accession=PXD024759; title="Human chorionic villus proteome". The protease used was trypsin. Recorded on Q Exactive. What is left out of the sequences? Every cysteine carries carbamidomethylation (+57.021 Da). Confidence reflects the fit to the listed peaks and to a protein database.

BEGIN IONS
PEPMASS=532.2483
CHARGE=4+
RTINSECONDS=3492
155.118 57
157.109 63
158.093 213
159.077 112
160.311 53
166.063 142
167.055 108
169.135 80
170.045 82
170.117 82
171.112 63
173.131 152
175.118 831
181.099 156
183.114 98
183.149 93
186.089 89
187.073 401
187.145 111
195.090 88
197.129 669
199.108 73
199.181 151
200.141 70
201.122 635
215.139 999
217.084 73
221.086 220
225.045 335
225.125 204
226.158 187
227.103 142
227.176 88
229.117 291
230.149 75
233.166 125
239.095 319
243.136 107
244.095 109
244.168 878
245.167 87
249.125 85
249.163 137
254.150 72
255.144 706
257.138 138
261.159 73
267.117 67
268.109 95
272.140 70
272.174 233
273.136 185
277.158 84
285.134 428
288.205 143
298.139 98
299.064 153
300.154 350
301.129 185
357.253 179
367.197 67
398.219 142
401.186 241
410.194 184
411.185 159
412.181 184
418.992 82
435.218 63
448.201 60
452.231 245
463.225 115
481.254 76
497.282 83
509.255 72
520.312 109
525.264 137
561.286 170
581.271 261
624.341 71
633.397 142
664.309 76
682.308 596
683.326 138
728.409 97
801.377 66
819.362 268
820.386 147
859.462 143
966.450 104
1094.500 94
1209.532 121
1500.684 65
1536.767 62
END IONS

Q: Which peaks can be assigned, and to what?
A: 175.118 (y1); 201.122 (a2); 682.308 (y5); 229.117 (b2); 819.362 (y6); 581.271 (y4); 452.231 (y3); 401.186 (y6-H2O^2+); 158.093 (y1-NH3); 410.194 (y6^2+); 561.286 (internal-LFHY); 398.219 (internal-LFH); 1209.532 (y10); 244.095 (internal-DGA); 966.450 (y7); 1094.500 (y9); 664.309 (y5-H2O); 272.140 (y2-NH3); 801.377 (y6-H2O); 157.109 (y1-H2O); 448.201 (internal-FHY)

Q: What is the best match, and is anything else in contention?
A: VELFHYQDGAFHTEYNR
Posterior probability: 99%

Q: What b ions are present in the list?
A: b2.

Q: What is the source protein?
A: Protein disulfide-isomerase A5 (PDIA5, Q14554), residues 108 to 124.

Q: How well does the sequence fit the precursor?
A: The theoretical m/z is 532.2486, which gives an error of -0.6 ppm.